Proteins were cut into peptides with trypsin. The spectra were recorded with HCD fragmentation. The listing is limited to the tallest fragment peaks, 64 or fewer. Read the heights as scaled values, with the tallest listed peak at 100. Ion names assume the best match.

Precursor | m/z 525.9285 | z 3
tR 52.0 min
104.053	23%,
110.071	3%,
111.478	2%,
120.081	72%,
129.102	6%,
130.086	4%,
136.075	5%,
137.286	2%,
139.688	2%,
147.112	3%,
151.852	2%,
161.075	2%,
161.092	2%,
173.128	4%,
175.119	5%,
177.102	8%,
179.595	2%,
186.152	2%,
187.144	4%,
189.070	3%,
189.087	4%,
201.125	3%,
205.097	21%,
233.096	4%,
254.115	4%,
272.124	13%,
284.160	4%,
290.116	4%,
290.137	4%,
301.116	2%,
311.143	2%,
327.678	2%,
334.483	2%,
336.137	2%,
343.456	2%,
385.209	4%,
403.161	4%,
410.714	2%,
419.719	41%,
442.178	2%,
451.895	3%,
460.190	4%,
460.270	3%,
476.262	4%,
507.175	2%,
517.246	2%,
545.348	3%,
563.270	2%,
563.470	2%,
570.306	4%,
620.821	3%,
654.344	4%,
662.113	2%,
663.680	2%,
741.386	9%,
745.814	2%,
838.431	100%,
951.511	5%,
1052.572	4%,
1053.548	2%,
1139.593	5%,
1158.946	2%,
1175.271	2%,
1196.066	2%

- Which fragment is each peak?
  838.43 is y7, 120.08 is imm F, 419.72 is y7 2+, 104.05 is imm M, 205.10 is b2, 272.12 is internal TST-H2O, 741.39 is y6, 177.10 is a2, 951.51 is y8, 1139.59 is y10, 175.12 is y1, 476.26 is y8 2+, 189.09 is internal TS, 290.14 is internal TST, 290.12 is internal GMT, 233.10 is internal MT, 1052.57 is y9, 654.34 is y5, 570.31 is y10 2+, 189.07 is internal GM, 110.07 is imm H, 620.82 is y11 2+, 460.27 is y3, 410.71 is y7-H2O 2+, 161.09 is internal TS-CO, 327.68 is y5 2+, 336.14 is b3, 161.08 is internal GM-CO

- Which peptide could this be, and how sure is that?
  FGMTSTIPSGHVWR
Conf.: secure, 99%
Other candidates: none in contention

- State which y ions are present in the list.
  y1, y3, y5, y6, y7, y8, y9, y10 and y11.